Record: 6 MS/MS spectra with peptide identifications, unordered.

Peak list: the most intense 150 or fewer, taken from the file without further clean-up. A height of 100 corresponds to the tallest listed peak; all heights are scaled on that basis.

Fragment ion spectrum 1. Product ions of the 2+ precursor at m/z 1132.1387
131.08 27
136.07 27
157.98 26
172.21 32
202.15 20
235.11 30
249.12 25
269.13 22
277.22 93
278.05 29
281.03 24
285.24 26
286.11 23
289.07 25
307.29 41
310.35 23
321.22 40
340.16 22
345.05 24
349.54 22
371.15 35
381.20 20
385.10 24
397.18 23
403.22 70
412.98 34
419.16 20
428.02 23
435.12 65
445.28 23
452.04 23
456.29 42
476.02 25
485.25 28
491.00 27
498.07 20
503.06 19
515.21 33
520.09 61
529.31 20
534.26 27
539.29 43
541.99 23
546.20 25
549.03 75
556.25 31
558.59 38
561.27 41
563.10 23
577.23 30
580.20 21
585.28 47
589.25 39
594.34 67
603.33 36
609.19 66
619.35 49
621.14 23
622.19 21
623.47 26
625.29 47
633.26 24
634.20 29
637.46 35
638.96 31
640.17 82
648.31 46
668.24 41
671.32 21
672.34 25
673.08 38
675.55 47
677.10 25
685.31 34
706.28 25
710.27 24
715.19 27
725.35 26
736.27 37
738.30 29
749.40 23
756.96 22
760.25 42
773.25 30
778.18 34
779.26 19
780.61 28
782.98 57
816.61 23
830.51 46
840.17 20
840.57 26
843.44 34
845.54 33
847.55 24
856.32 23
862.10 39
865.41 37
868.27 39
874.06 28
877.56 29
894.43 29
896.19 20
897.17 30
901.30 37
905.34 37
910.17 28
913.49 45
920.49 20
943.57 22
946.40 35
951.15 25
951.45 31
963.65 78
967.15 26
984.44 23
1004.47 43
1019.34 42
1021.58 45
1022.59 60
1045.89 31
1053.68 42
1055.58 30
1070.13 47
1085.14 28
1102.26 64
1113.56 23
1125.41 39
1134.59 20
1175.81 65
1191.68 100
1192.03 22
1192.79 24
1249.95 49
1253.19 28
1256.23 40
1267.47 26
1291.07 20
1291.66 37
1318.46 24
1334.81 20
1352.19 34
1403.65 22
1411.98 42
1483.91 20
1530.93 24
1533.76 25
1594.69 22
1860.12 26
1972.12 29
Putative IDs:
* YIVDGVVNLVGLATIFSGQGLK | 90%
Modified residues: none | Mass error: +0.2 ppm | Source protein: NAD(P)H dehydrogenase, subunit NdhF3 family (Tery_3853, Q10XX9)
Labelled peaks: y4 445.28, y6 589.25, y7 736.27, y10 1021.58, y11 1134.59, y12 1191.68, y14 1403.65, b2 277.22, y5-NH3 485.25, b8-NH3 843.44, b10-NH3 1055.58, a2 249.12

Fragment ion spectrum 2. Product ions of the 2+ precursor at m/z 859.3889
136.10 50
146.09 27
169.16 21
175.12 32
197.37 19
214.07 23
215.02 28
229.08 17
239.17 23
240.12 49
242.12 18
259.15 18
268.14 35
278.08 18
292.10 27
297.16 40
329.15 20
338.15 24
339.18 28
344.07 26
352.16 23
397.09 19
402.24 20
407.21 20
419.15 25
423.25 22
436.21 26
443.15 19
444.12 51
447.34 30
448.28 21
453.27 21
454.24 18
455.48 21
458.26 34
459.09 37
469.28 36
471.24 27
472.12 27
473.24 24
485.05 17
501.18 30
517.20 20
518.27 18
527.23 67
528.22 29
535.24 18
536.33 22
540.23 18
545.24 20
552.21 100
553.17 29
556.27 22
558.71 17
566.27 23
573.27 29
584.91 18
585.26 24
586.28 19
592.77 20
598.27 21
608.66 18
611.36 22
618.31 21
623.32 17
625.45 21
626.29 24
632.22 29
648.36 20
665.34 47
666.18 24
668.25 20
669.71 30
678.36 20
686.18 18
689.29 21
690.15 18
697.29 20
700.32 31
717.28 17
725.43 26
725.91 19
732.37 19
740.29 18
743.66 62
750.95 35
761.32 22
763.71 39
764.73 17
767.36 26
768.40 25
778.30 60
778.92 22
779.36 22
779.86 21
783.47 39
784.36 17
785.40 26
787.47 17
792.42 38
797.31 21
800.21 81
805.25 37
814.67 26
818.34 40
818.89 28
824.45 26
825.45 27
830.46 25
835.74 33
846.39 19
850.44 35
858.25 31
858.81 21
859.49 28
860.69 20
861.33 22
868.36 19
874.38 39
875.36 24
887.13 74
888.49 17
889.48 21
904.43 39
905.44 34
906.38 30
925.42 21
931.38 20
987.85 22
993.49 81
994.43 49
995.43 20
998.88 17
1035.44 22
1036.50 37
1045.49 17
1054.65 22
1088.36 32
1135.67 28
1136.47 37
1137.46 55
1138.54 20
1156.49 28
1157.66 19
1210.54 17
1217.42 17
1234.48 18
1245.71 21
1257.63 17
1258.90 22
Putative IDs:
* QQGM(+15.99)TYSQLIC(+57.02)NMK | 90%
Modified residues: oxidation on M4 and carbamidomethylation on C11 | Mass error: -0.1 ppm | Source protein: Large ribosomal subunit protein bL20 (rplT, Q114D6)
Labelled peaks: y2 278.08, y4 552.21, y5 665.34, y6 778.30, y8 993.49, y9 1156.49, y10 1257.63, b6 725.43, b2-H2O 239.17, b2-NH3 240.12, b3-NH3 297.16, b4-H2O 443.15, b4-NH3 444.12, b5-NH3 545.24, b9-H2O 1035.44, a2 229.08, a6 697.29, precursor-H2O++ 850.44, imm. Y 136.10, y4 iso1 553.17, y5 iso1 666.18, y8 iso1 994.43, y9 iso1 1157.66

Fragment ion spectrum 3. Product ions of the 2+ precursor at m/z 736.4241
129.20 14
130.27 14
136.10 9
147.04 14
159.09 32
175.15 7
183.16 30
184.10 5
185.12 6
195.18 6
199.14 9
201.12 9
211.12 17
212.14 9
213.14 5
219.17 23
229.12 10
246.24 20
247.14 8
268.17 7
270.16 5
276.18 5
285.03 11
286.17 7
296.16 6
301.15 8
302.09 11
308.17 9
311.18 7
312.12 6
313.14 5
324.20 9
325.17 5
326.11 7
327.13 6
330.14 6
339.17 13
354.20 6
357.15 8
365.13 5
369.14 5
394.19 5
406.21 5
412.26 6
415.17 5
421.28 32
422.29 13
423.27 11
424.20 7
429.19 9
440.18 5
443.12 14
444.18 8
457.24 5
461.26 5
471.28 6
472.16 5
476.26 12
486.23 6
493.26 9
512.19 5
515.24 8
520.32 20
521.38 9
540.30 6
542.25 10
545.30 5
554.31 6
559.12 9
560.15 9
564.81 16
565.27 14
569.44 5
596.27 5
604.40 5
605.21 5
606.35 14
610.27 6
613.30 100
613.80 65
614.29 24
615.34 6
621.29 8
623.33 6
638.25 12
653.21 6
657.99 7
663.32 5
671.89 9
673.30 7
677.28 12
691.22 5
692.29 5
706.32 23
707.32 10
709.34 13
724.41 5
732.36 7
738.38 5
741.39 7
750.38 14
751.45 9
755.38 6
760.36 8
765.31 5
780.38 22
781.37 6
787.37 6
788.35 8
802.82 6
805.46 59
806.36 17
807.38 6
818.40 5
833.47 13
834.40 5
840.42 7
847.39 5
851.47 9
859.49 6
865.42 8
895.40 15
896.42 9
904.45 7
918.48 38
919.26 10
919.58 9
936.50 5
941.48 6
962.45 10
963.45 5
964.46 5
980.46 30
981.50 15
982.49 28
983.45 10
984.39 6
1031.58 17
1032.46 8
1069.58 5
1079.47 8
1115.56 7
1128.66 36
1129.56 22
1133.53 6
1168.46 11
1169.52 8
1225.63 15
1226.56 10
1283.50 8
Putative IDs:
* FVPPLIVTETEVK | 99%
Modified residues: none | Mass error: +0.2 ppm | Source protein: Acetylornithine aminotransferase (argD, Q111I1)
Labelled peaks: y1 147.04, y2 246.24, y4 476.26, y6 706.32, y7 805.46, y8 918.48, y9 1031.58, y10 1128.66, y10++ 564.81, y11 1225.63, y11++ 613.30, b2 247.14, b5 554.31, y3-H2O 357.15, y7-H2O 787.37, y7-NH3 788.35, b3-H2O 326.11, a2 219.17, a10 1069.58, b2-H2O or y2-NH3 229.12, y6 iso1 707.32, y7 iso1 806.36, y9 iso1 1032.46, y10 iso1 1129.56

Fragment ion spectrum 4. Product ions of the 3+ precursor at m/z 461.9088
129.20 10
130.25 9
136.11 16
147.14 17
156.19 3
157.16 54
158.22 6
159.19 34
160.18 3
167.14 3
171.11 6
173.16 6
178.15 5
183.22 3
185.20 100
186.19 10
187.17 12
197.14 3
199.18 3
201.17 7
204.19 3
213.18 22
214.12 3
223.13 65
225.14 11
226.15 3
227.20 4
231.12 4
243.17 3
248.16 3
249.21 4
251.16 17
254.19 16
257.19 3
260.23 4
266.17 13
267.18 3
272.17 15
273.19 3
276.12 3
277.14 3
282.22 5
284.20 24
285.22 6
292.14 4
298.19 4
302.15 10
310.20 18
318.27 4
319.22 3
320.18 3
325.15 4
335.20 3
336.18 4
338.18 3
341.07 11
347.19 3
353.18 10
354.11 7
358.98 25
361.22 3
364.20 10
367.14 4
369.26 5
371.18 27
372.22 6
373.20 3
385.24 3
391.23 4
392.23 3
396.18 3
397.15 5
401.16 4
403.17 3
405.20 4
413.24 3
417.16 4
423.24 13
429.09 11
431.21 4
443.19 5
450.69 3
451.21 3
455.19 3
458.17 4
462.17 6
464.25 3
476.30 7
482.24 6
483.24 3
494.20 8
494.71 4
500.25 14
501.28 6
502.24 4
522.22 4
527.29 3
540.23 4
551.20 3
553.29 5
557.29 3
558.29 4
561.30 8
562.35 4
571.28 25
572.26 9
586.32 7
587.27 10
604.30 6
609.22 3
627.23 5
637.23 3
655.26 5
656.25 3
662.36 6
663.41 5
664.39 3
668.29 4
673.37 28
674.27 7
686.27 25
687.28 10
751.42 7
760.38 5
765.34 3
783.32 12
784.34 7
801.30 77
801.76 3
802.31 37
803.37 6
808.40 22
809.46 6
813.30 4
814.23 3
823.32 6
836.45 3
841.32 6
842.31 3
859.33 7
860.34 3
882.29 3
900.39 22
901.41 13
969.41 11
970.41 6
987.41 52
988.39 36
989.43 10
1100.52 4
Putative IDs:
* VIALSVDDAESHK | 99%
Modified residues: none | Mass error: +0.3 ppm | Source protein: 1-Cys peroxiredoxin (Tery_5038, Q10UX6)
Labelled peaks: y1 147.14, y3 371.18, y4 500.25, y5 571.28, y6 686.27, y7 801.30, y8 900.39, y9 987.41, y12+++ 429.09, b2 213.18, y1-H2O 129.20, y3-H2O 353.18, y4-H2O 482.24, y5-H2O 553.29, y7-H2O 783.32, y9-H2O 969.41, a2 185.20, b3-H2O or y2-H2O 266.17, y2 or b3 284.20, y3 iso1 372.22, y4 iso1 501.28, y5 iso1 572.26, y6 iso1 687.28, y8 iso1 901.41, y9 iso1 988.39

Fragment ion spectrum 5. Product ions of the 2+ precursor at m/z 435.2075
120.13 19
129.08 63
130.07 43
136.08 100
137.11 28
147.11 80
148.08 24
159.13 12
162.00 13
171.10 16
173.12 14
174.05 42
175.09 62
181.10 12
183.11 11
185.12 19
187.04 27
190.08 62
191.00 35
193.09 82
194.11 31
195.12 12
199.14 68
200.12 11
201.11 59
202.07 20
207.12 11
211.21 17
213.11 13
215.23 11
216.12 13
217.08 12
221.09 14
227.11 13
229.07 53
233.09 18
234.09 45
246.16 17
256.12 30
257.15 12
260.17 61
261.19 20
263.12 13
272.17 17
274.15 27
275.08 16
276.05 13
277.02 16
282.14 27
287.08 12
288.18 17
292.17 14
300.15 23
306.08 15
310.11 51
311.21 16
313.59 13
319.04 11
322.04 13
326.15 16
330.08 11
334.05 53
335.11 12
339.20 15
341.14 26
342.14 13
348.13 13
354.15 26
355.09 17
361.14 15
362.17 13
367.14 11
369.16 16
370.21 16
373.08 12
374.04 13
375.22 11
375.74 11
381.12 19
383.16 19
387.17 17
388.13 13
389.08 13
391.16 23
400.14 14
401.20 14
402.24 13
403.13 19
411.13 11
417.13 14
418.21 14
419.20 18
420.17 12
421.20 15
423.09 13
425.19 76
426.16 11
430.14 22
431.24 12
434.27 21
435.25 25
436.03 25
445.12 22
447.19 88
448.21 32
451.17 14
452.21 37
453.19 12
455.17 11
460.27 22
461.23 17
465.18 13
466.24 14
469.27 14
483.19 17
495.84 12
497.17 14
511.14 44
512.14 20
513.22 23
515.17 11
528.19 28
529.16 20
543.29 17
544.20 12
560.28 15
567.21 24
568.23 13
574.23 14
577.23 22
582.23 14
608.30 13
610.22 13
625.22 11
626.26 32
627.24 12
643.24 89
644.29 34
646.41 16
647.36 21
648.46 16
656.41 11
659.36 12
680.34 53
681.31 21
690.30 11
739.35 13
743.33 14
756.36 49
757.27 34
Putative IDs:
* (+42.01)-M(+15.99)LDAFSK | 90%
Modified residues: acetylation on the N-terminus and oxidation on M1 | Mass error: +0.4 ppm | Source protein: Phycobilisome protein (Tery_0998, Q117E8)
Labelled peaks: y1 147.11, y2 234.09, y3 381.12, y4 452.21, y5 567.21, y6 680.34, b1 190.08, b3 418.21, y1-H2O 129.08, b3-H2O 400.14, a1 162.00, imm. F 120.13, y4 iso1 453.19, y6 iso1 681.31

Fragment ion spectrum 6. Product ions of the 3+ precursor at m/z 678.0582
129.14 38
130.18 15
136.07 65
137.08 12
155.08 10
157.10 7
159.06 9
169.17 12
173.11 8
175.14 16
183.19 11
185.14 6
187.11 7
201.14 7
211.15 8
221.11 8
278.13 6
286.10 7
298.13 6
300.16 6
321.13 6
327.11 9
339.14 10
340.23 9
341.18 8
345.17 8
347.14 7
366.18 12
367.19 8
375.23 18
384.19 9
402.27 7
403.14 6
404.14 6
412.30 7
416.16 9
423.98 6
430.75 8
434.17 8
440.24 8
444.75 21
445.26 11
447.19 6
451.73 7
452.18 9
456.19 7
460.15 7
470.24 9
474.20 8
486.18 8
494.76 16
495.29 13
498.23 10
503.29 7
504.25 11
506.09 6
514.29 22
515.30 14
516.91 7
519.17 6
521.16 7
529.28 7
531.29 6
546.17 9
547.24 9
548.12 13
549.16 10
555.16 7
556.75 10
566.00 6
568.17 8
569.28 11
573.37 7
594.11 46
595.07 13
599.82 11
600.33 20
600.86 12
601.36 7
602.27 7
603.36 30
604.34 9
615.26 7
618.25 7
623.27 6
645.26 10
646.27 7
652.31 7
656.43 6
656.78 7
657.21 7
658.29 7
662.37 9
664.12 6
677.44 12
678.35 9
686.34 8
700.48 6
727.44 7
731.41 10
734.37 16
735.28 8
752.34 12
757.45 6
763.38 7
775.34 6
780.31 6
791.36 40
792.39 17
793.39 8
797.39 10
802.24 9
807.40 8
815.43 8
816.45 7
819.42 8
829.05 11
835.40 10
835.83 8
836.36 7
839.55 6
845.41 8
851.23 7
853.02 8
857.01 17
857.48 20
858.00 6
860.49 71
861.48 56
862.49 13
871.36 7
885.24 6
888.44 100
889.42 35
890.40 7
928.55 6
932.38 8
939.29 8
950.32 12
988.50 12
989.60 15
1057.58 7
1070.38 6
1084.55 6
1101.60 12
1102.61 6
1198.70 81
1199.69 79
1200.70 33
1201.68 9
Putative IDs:
* GVYGGSLSIPIKPTGALVFR | 99%
Modified residues: none | Mass error: +0.5 ppm | Source protein: DUF6603 domain-containing protein (Tery_1092, Q116W6)
Labelled peaks: y1 175.14, y3++ 211.15, y6 662.37, y7 763.38, y8 860.49, y8++ 430.75, y9 988.50, y10 1101.60, y11 1198.70, y11++ 600.33, y12++ 656.43, y17++ 857.48, b5 434.17, b6 521.16, b5-H2O 416.16, a2 129.14, imm. Y 136.07, y10 iso1 1102.61

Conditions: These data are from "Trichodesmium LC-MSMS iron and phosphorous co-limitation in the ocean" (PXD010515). The specimen is from Trichodesmium erythraeum IMS101. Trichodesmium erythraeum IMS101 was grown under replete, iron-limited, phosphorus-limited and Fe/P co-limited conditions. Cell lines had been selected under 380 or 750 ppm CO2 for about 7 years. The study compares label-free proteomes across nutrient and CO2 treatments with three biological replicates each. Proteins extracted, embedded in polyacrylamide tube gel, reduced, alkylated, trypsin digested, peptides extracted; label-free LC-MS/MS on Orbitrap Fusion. Experimental condition: strain: IMS101. Digestion: trypsin. Run on Orbitrap Fusion. Fragment masses are of low resolution, good to about 0.5 m/z.